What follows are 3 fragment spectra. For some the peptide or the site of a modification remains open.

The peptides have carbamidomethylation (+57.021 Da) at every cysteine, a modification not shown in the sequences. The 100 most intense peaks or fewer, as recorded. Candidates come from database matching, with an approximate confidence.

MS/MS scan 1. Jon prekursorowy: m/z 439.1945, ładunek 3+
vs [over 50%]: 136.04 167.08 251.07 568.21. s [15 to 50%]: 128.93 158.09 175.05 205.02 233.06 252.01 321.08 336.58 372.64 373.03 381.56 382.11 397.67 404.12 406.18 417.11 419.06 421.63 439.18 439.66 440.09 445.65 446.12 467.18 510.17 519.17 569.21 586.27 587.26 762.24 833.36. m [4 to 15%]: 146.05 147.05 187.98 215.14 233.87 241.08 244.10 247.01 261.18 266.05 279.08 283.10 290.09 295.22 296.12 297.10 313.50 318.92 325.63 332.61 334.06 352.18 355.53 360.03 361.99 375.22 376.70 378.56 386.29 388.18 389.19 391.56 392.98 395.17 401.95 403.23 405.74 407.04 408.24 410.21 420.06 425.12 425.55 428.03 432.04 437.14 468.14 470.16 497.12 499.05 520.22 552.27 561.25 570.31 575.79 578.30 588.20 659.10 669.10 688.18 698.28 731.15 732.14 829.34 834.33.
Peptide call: no reliable match
Neutral mass: 1314.562 Da

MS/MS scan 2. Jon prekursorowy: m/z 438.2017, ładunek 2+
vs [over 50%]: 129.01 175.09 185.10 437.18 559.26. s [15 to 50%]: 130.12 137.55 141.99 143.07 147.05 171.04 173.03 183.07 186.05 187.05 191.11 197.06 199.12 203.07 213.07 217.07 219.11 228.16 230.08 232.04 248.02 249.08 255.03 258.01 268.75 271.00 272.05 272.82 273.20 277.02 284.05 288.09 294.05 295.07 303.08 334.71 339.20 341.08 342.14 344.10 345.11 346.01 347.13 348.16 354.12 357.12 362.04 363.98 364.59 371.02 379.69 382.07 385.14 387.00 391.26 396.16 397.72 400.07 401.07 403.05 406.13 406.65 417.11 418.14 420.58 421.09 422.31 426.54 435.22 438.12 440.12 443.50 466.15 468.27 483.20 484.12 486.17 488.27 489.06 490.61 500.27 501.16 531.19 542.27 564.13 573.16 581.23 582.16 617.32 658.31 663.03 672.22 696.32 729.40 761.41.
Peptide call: unknown
Neutral mass: 874.389 Da

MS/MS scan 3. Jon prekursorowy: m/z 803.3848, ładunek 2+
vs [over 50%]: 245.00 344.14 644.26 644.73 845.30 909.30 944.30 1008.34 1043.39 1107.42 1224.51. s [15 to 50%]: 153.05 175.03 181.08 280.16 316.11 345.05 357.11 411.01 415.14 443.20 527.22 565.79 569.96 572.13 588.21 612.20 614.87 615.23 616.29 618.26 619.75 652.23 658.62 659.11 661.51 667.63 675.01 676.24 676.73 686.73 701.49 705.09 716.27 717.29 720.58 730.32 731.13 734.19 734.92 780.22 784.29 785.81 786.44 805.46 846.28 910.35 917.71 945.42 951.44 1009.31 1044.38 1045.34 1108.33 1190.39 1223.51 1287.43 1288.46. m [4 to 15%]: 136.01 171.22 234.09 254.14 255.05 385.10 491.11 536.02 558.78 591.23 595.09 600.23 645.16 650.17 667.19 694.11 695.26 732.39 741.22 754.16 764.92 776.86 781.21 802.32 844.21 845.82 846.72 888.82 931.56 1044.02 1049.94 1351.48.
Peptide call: none found
Neutral mass: 1604.755 Da

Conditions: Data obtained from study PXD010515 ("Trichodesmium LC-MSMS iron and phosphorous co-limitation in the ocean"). The origin of the sample is Trichodesmium erythraeum IMS101. The sample: strain: IMS101. Cleavage enzyme: trypsin. The instrument in this experiment was Orbitrap Fusion. Expect fragment mass errors of up to 0.5 m/z.